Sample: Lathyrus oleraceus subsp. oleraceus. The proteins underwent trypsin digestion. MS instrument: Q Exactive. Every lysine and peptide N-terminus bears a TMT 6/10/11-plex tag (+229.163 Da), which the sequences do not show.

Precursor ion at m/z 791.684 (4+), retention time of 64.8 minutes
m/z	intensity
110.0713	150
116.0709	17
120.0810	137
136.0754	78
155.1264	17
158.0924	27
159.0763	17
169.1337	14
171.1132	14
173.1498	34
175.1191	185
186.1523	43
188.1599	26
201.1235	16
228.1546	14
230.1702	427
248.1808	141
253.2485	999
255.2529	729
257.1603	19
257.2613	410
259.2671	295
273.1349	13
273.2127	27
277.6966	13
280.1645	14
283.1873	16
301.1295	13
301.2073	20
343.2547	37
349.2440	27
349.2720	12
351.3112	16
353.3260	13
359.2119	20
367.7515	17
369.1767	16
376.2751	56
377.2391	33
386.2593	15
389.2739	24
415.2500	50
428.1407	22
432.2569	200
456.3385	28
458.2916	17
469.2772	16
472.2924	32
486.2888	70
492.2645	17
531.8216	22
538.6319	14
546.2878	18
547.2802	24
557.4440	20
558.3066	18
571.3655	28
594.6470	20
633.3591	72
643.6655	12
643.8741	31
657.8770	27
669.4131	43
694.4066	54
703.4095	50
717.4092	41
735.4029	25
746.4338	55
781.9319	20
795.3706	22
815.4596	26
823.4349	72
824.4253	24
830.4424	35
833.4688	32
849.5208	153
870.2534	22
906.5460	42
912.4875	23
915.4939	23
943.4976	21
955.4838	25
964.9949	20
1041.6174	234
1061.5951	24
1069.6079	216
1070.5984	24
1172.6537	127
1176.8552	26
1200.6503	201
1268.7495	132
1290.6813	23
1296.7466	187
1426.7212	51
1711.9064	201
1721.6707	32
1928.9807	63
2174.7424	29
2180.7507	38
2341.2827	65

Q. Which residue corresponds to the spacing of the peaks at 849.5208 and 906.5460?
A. It works out to 57.0252, which fits glycine (G) (residue mass 57.0215).

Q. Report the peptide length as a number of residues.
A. 22 residues.

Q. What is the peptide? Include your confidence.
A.
1. FKDGYMISSGQPVKDYIDSAVR - 99%

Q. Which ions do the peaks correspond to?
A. Imm-F (120.0810), Imm-Y (136.0754), y1-NH3 (158.0924), y1 (175.1191), intact tag (230.1702), y2-NH3 (257.1603), a1 (349.2440), b2^2 (367.7515), b1 (377.2391), y4 (432.2569), y5 (547.2802), internal PVKD (669.4131), b9-H2O^2 (735.4029), y7 (823.4349), y13-NH3^2 (830.4424), b3 (849.5208), b4 (906.5460), a5 (1041.6174), b5 (1069.6079), a6 (1172.6537), b6 (1200.6503), b15 (2341.2827)

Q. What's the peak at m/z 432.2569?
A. m/z 432.2569 is y4: the last 4 residues (SAVR), charge 1+.